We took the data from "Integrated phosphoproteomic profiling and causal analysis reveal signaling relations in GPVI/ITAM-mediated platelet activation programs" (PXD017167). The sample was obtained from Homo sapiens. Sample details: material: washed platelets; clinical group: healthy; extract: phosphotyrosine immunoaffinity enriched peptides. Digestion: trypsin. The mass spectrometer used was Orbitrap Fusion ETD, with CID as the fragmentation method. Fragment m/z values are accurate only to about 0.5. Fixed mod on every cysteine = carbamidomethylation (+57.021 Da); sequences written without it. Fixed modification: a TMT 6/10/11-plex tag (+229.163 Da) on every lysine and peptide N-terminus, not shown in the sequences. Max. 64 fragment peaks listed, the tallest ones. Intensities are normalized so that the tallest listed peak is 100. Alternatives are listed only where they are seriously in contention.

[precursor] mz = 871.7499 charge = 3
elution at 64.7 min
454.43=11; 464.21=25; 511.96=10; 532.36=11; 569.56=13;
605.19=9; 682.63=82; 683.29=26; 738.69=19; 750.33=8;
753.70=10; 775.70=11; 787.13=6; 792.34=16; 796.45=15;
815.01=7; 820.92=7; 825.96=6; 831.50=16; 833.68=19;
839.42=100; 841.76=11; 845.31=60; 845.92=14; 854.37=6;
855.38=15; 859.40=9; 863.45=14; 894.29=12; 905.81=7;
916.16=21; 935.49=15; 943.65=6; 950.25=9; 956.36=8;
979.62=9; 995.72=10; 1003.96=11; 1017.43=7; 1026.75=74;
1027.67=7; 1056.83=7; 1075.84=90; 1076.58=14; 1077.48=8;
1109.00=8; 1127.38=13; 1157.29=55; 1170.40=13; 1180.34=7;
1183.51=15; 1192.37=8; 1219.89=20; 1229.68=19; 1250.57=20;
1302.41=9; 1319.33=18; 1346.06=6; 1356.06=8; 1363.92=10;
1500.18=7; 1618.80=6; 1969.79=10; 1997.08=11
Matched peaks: 454.43 y5++ | 464.21 b2 | 532.36 y2 | 569.56 y7++ | 682.63 y9++ | 775.70 y11++ | 796.45 b11++ | 845.31 b12-H2O++ | 905.81 y13++ | 935.49 b5 | 1026.75 y14++ | 1075.84 y15++ | 1157.29 y16++ | 1250.57 b8 | 1363.92 y9
Hits:
* AYPY[Phospho]MEGEPEDDVYLKR (95%)
Molecular formula: C109[13C]8H176N23[15N]2O38PS
Monoisotopic mass: 2612.2276 Da
Precursor mass error: +0.1 ppm
Bond coverage: 11 of 16
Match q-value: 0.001
Taxon: Homo sapiens
Precursor neutral mass: 2612.228 Da